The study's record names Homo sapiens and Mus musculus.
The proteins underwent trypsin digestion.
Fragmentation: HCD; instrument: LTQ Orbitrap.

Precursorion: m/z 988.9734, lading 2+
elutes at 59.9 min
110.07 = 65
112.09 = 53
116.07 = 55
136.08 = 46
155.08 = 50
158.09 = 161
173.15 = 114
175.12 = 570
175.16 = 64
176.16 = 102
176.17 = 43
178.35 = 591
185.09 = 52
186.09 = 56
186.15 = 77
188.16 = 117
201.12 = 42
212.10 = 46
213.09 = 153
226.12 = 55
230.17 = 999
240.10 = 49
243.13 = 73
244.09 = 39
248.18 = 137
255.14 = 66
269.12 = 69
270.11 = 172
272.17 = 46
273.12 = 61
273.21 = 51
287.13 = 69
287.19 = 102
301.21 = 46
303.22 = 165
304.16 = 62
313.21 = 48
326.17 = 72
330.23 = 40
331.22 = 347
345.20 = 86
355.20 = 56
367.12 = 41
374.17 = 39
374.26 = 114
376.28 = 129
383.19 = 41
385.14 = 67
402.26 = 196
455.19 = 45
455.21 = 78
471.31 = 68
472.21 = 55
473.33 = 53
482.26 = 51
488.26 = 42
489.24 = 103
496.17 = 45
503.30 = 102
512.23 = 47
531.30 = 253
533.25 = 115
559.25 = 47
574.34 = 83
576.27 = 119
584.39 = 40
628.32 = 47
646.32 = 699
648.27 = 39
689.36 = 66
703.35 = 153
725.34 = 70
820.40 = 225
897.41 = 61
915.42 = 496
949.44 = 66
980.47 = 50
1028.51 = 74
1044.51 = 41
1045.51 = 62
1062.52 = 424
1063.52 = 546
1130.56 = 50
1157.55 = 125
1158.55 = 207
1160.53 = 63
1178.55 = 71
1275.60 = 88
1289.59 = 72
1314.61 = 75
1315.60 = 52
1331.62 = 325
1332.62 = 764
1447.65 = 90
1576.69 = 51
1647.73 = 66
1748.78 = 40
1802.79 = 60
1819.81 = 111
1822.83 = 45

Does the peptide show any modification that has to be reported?
Yep: a TMT 6/10/11-plex tag on the N-terminus.

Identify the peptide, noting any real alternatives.
- (tmt)-TAEDGPDLEMLSGQER (0.99)

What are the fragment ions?
112.09 -> immonium R-NH3, 155.08 -> internal GP, 158.09 -> y1-NH3, 175.12 -> y1, 185.09 -> internal PD-CO, 186.09 -> internal GQ, 201.12 -> internal LS, 213.09 -> internal PD, 230.17 -> tag ion, 243.13 -> internal LE, 270.11 -> internal DGP, 273.12 -> internal SGQ, 287.13 -> y2-NH3, 303.22 -> a1, 304.16 -> y2, 326.17 -> internal PDL, 331.22 -> b1, 374.17 -> internal LEM, 374.26 -> a2, 383.19 -> internal GPDL, 385.14 -> internal DGPD, 402.26 -> b2, 455.21 -> internal PDLE, 472.21 -> y4-NH3, 489.24 -> y4, 503.30 -> a3, 531.30 -> b3, 559.25 -> y5-NH3, 576.27 -> y5, 628.32 -> b4-H2O, 646.32 -> b4, 689.36 -> y6, 703.35 -> b5, 820.40 -> y7, 897.41 -> b7-H2O, 915.42 -> b7, 949.44 -> y8, 1028.51 -> b8, 1044.51 -> y9-H2O, 1062.52 -> y9, 1063.52 -> y9 13C, 1157.55 -> b9, 1160.53 -> y10-NH3, 1331.62 -> y12